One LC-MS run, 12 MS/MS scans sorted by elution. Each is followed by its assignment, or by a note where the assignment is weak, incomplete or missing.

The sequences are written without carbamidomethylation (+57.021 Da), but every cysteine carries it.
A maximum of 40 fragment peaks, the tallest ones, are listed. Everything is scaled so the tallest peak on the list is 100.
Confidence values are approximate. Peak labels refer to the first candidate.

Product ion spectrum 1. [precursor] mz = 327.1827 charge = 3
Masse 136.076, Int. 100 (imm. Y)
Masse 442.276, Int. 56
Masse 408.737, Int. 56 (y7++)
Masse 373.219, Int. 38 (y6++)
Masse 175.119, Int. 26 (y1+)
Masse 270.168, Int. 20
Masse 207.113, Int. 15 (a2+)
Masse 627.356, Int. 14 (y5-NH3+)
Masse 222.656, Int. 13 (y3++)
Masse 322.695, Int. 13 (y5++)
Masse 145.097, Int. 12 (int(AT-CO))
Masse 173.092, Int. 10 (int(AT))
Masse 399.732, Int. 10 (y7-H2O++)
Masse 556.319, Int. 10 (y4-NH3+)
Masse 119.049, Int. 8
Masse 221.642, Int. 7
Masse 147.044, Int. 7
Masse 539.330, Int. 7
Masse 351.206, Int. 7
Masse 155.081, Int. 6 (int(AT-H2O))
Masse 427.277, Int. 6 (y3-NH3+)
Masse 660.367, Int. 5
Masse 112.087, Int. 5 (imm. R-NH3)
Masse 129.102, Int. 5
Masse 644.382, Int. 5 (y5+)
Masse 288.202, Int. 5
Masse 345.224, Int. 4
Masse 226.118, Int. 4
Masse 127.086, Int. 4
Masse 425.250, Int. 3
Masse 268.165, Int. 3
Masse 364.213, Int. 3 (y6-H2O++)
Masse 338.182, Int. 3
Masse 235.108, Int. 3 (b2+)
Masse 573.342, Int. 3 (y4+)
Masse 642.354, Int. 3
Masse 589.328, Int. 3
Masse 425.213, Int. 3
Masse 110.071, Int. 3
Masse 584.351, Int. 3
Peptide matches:
  YATAEIRR [99%]
Mass error: +1.6 ppm | Bonds covered: 6 of 7 | Taxon: Homo sapiens | Stretches of unproven order: I6-R7

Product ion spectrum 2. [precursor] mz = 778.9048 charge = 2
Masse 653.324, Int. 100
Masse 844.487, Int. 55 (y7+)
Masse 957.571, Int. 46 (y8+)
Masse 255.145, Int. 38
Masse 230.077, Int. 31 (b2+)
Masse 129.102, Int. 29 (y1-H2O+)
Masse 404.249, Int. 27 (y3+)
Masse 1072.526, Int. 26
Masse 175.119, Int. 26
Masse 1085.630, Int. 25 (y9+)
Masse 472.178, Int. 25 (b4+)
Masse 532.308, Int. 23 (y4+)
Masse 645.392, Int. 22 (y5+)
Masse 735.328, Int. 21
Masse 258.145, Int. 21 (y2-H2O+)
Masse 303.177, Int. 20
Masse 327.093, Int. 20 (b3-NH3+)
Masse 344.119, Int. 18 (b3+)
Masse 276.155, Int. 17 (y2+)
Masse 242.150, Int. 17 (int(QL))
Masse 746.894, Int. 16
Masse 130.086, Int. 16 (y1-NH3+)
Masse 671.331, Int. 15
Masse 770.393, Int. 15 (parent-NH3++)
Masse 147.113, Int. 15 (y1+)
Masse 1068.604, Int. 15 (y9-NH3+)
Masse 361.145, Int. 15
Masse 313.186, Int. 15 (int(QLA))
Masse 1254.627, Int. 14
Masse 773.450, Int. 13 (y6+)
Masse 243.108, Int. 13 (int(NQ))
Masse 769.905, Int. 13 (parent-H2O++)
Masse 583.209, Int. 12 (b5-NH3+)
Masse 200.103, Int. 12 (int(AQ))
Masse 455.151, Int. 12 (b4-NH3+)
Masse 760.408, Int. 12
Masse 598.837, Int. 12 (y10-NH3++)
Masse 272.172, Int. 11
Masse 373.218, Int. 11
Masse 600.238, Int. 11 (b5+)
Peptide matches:
  N[+0.9840]NNQQLAQLQKEK [55%]
  NN[+0.9840]NQQLAQLQKEK [45%]
These differ only in where the modification sits.
Taxon: Homo sapiens

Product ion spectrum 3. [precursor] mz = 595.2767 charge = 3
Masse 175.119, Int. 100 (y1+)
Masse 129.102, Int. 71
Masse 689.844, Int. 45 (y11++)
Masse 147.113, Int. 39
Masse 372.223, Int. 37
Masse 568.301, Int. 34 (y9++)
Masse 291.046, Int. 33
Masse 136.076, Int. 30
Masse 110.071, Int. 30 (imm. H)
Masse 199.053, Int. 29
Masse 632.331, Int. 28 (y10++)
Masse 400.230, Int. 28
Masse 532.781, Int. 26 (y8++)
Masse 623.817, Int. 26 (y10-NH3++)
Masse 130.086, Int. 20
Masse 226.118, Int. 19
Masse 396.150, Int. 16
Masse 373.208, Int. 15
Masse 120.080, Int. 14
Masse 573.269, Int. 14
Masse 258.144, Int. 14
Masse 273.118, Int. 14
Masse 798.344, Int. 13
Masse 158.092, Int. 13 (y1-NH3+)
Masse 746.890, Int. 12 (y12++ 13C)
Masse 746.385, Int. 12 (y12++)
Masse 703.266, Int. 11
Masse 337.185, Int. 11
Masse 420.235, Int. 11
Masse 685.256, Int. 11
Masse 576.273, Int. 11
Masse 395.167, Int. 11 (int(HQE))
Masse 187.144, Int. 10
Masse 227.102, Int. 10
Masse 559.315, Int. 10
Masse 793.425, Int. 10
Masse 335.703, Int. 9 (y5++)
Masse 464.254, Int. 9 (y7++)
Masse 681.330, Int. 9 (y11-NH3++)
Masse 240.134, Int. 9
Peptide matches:
  CMIDQAHQEERPIR picked at isotope +1 [90%]
Bonds covered: 8 of 13 | Taxon: Homo sapiens | Stretches of unproven order: C1-M2, Q8-E9, E10-I13

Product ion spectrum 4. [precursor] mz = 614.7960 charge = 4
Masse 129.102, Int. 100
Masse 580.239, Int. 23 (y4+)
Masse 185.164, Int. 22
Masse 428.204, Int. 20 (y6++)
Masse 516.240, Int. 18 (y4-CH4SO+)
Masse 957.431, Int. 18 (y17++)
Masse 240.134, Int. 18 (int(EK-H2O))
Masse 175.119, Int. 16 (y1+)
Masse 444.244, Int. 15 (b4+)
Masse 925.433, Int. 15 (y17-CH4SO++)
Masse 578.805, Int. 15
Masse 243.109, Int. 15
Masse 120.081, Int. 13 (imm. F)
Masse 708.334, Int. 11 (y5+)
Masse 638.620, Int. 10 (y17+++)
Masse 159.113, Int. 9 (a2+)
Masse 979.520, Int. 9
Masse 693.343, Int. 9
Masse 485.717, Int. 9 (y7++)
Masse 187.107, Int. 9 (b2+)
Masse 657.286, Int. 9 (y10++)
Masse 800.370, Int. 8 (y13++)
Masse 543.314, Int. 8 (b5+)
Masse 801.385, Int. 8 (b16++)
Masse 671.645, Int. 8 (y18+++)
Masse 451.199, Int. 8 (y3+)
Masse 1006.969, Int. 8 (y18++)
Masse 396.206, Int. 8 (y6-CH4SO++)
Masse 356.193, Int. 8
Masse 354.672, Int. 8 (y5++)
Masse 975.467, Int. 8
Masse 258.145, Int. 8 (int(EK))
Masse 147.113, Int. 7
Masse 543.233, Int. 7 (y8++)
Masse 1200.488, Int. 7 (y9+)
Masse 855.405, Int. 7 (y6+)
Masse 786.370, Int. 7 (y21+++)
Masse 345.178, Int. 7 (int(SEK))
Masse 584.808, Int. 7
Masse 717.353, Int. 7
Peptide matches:
  VSEKVGGAEGTKLDDDFKEM[+15.9949]ER [99%]
Mass error: +0.5 ppm | Bonds covered: 14 of 21 | Taxon: Homo sapiens | Stretches of unproven order: E3-K4, G6-E9, G10-K12, M20-E21

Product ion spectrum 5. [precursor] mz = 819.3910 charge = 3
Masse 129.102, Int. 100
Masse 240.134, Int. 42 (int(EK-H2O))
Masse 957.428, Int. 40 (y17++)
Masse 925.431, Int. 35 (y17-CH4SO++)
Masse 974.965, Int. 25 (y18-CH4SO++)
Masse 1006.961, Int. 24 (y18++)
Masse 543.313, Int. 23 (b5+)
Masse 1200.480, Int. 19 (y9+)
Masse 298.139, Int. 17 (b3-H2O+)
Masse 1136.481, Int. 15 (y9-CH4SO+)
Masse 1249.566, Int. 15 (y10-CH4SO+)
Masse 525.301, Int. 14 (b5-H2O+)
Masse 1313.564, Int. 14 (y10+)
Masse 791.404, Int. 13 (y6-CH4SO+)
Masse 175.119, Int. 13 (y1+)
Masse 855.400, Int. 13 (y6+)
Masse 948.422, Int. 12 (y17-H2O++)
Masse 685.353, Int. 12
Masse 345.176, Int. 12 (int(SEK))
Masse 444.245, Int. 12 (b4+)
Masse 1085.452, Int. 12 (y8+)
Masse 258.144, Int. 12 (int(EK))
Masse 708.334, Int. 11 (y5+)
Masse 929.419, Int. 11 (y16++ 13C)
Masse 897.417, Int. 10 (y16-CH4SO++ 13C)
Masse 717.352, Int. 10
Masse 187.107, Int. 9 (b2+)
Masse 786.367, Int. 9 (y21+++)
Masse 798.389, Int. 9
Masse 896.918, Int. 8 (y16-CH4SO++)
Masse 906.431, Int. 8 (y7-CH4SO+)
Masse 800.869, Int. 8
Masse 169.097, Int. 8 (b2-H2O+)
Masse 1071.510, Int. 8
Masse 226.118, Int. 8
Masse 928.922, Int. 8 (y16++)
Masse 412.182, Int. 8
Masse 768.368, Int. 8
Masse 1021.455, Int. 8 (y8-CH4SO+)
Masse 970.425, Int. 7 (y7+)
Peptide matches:
  VSEKVGGAEGTKLDDDFKEM[+15.9949]ER [99%]
Mass error: -1.0 ppm | Bonds covered: 12 of 21 | Taxon: Homo sapiens | Stretches of unproven order: E3-K4, G7-K12, K18-E21

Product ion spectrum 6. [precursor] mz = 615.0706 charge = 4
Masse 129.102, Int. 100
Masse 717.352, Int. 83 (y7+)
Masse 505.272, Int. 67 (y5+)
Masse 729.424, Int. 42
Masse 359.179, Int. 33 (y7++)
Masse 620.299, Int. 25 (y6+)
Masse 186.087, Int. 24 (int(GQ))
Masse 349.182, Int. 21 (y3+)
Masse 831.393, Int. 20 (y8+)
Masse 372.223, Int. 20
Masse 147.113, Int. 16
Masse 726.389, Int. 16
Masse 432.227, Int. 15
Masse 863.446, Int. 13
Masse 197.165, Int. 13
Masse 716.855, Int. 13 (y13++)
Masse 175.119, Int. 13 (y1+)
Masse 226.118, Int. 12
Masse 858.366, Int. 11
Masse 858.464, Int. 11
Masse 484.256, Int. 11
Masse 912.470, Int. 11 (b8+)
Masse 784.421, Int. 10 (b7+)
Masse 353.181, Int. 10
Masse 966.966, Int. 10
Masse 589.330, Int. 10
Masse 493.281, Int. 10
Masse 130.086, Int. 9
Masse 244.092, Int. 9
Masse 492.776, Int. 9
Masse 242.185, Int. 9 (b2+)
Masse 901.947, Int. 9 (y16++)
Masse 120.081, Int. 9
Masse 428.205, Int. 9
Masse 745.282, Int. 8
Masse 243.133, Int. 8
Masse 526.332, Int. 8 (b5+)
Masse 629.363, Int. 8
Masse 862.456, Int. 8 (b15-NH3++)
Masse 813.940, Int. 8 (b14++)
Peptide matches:
  KIGQVEEQIDKETKNPN[+0.9840]GVSSR [99%]
Mass error: +1.1 ppm | Bonds covered: 12 of 21 | Taxon: Homo sapiens | Stretches of unproven order: K1-I2, G3-V5, D10-K14, G18-V19

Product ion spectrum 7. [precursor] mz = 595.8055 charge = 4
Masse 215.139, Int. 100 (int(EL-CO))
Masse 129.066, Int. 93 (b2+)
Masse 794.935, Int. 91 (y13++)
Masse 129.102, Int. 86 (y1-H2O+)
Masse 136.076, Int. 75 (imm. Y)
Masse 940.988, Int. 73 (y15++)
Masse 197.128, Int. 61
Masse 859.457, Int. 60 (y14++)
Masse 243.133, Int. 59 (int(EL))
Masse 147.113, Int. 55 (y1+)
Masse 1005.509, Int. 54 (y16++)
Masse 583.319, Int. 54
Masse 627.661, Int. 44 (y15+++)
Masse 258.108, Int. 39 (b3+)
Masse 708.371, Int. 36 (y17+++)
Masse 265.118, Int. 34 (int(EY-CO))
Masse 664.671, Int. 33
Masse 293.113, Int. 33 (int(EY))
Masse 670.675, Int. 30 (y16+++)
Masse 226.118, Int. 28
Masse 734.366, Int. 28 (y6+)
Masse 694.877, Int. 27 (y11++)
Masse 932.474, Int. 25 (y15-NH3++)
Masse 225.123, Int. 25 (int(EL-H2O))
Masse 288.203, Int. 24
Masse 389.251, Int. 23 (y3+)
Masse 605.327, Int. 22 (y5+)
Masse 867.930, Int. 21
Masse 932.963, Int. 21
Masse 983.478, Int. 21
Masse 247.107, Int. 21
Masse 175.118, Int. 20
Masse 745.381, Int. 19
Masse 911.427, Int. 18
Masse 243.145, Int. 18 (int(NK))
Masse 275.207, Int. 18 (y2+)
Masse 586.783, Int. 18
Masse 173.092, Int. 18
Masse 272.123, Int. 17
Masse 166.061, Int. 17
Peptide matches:
  GAELEYESLKRQELESENKK [99%]
Mass error: +0.5 ppm | Bonds covered: 12 of 19 | Taxon: Homo sapiens | Stretches of unproven order: G1-A2, S8-L9, K10-L14, S16-E17

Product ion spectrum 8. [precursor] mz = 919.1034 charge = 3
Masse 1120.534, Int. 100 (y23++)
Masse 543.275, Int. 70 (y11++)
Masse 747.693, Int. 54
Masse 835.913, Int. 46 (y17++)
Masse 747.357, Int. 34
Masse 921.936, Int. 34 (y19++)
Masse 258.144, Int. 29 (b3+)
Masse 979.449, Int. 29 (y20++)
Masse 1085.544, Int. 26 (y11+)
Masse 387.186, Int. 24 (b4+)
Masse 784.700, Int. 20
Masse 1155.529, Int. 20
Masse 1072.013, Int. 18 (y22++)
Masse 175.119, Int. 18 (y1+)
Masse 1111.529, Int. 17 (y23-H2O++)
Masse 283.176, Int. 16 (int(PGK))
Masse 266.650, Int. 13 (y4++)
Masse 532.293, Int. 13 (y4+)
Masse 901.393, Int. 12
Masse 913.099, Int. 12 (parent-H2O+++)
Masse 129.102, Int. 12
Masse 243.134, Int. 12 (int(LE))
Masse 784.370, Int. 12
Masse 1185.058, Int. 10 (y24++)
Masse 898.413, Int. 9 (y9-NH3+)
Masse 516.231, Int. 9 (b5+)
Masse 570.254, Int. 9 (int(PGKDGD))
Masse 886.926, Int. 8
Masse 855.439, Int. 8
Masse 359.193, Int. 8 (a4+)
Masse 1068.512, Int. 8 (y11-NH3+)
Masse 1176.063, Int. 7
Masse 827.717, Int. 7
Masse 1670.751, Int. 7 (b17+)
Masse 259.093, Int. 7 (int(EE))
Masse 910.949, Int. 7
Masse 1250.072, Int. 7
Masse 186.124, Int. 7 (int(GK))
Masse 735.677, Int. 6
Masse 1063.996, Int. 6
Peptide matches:
  SGLEEPGKDGDGQTLAN[+0.9840]GLGPGGDSNRR [90%]
Mass error: +2.9 ppm | Bonds covered: 10 of 27 | Taxon: Homo sapiens | Stretches of unproven order: S1-L3, G7-K8, G10-D11, G12-N17, G18-D24, S25-R27

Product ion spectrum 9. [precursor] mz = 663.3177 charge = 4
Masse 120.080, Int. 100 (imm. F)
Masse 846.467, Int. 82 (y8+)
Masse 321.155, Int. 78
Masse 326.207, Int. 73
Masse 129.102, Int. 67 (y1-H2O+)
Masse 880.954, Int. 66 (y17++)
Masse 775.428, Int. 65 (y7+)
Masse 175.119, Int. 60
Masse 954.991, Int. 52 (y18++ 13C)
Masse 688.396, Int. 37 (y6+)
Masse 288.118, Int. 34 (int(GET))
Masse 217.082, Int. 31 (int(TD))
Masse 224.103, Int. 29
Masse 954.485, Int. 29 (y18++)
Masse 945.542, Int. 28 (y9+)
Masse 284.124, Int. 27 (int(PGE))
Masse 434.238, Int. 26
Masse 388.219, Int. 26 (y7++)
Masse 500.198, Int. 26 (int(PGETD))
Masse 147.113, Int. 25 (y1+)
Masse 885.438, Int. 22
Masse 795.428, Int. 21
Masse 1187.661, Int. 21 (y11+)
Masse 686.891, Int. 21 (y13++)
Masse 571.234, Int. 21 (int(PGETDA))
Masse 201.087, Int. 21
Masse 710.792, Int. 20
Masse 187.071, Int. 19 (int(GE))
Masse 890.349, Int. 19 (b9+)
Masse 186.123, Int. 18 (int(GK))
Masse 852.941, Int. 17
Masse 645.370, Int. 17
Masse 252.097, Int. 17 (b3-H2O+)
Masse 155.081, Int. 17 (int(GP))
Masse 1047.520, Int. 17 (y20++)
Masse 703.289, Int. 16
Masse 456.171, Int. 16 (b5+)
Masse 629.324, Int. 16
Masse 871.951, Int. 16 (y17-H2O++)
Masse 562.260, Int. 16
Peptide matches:
  DGPGETDAFGN[+0.9840]SEGKELVASGENKIK [90%]
Mass error: +0.4 ppm | Bonds covered: 11 of 25 | Taxon: Homo sapiens | Stretches of unproven order: D1-E5, D7-A8, G10-E13, G14-K15, E16-L17, G21-I25

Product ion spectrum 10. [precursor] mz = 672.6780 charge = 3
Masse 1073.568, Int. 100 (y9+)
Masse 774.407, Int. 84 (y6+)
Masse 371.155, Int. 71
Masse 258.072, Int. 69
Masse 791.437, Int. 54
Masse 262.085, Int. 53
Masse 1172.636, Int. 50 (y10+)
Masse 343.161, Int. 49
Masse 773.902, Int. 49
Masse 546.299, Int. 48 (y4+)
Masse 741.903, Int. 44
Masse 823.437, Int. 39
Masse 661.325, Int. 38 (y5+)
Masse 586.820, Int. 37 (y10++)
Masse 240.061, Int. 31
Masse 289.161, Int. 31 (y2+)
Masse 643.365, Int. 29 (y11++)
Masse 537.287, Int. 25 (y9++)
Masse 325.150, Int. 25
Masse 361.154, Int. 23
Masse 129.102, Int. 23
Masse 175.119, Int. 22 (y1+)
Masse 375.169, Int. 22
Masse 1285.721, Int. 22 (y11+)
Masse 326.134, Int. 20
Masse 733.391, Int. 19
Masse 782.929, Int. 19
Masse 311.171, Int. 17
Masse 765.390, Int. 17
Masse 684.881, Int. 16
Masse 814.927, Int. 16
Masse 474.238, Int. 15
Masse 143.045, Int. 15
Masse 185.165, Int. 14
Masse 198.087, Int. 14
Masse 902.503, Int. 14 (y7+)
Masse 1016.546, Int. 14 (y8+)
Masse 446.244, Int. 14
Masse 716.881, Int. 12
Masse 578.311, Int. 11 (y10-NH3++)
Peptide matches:
  [+43.0058]-NDIVN[+0.9840]MLVGNKIDKENR [60%]
  [+43.0058]-N[+0.9840]DIVNMLVGNKIDKENR [40%]
These differ only in where the modification sits.
Taxon: Homo sapiens

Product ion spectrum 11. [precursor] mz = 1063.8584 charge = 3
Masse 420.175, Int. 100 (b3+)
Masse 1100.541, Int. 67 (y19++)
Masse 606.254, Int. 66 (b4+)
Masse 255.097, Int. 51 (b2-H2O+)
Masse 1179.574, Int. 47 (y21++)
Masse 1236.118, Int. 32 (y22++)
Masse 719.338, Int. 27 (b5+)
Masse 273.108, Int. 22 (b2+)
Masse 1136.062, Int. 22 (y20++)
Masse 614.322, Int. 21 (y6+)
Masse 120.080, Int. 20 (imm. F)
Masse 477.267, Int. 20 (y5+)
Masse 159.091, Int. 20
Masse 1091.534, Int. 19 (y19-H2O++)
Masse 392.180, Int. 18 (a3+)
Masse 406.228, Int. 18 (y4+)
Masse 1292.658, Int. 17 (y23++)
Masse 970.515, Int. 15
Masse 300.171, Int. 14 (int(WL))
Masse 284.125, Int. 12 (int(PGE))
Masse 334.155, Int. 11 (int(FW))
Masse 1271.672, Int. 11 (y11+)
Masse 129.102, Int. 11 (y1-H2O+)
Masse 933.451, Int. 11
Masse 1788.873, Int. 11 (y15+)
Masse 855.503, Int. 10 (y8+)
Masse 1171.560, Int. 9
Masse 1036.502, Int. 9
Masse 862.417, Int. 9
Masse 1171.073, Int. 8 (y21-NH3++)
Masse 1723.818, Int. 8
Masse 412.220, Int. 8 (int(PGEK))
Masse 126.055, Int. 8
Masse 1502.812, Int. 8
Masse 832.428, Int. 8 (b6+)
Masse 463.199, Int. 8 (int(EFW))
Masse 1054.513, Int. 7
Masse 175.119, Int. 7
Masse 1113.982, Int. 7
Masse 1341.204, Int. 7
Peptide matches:
  [+42.0106]-TEFWLISAPGEKTCQQTWEKLHAATSK [99%]
Mass error: -2.1 ppm | Bonds covered: 13 of 26 | Taxon: Homo sapiens | Stretches of unproven order: T1-E2, P9-K12, T13-Q16, T17-E19, K20-L21, A24-K27

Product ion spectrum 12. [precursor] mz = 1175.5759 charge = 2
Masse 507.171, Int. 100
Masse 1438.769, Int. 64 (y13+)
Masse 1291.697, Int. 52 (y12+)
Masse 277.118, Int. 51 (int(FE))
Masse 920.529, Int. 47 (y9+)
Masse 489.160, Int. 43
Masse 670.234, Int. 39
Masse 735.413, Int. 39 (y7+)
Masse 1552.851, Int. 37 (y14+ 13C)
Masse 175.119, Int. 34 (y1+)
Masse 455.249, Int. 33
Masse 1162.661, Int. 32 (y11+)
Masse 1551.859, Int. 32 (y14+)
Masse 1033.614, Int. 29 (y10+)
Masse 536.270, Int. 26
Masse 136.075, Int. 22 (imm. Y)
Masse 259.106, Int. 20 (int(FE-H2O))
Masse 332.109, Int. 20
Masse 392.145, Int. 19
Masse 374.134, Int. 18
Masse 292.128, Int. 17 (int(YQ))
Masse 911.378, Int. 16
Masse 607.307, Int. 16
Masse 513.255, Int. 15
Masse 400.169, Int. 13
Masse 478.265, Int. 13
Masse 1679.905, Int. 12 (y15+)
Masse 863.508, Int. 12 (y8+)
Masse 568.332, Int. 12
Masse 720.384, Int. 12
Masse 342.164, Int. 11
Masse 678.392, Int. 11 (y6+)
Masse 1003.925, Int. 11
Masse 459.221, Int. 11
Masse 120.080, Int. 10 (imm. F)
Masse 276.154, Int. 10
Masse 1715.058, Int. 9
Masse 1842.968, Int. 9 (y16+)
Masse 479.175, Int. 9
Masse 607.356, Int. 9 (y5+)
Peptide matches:
  FTEEYQLFEELGKGAFSVVR picked at isotope +1 [85%]
  something else [15%]
Bonds covered: 13 of 19 | Taxon: Homo sapiens | Stretches of unproven order: F1-E4, F16-V19

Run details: The sample material stems from Homo sapiens. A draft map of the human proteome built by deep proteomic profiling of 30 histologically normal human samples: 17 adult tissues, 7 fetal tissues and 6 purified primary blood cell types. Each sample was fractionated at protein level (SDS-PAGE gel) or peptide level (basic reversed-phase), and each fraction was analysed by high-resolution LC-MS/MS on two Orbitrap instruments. Conditions of this sample: clinical group: histologically normal; time: adult; material: frontal cortex; extract: basic reversed-phase peptide fractionation; method: basic reversed-phase fractionation, LTQ Orbitrap Elite; fraction: 08. Digestion was done with trypsin. The fragmentation method was HCD.